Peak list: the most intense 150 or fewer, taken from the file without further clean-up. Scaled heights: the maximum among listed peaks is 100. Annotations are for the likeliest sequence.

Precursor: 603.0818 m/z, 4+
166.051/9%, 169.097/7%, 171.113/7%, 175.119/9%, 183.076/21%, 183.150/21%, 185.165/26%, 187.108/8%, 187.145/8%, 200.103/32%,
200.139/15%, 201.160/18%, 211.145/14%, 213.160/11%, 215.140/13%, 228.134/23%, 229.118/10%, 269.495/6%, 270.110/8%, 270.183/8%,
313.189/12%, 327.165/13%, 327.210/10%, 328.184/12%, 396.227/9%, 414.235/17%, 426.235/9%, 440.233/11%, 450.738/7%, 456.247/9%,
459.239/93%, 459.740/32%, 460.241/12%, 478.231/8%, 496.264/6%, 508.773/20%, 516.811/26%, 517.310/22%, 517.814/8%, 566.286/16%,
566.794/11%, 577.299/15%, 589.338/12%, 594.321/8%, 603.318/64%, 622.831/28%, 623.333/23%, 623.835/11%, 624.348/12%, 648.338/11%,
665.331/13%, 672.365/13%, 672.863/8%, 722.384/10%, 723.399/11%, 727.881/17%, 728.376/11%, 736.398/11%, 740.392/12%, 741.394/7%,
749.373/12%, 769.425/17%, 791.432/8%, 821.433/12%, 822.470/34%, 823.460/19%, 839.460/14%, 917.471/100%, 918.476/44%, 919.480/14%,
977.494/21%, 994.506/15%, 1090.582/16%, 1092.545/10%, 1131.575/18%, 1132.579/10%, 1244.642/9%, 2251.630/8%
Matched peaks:
175.12  y1+
440.23  y3+
577.30  y4+
648.34  y5+
749.37  y6+
917.47  y8+
459.24  y8++
508.77  y9++
1131.58  y10+
566.29  y10++
1244.64  y11+
622.83  y11++
672.37  y12++
736.40  y13++
200.10  b2+
313.19  b3+
414.24  b4+
740.39  b7+
839.46  b8+
727.88  y13-NH3++
183.08  b2-NH3+
396.23  b4-H2O+
594.32  b6-H2O+
722.38  b7-H2O+
169.10  internal PA
185.17  internal VI-CO
187.15  internal LT-CO
200.14  internal QV-CO
213.16  internal VI
215.14  internal LT
228.13  internal QV
229.12  internal ID
327.17  internal PTQ
328.18  internal VID
426.24  internal PTQV
456.25  internal QVID
459.74  y8++ isotope
460.24  y8++ 2nd isotope
623.33  y11++ isotope
623.84  y11++ 2nd isotope
672.86  y12++ isotope
728.38  y13-NH3++ isotope
741.39  b7+ isotope
918.48  y8+ isotope
919.48  y8+ 2nd isotope
1132.58  y10+ isotope
Suggested sequence: AQLTPTQVVQVIDVPATAHHQR
Assignment confidence: 0.99
Other possibilities: none
Calculated monoisotopic mass: 2408.2924 Da
Error: +2.3 ppm
Explained intensity: 64%
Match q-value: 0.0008
Termini: one end was not made by the enzyme
Residues whose order the peaks leave open: A1-Q2, P5-Q7, P15-A16, H20-Q21

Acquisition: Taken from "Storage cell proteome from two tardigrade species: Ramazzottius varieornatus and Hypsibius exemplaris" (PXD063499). The study's record names Ramazzottius varieornatus and Hypsibius exemplaris. Sample details: material: storage cells; treatment: starved 48 h. Digestion enzyme: trypsin. Instrument: Orbitrap Exploris 480 (fragmentation by HCD).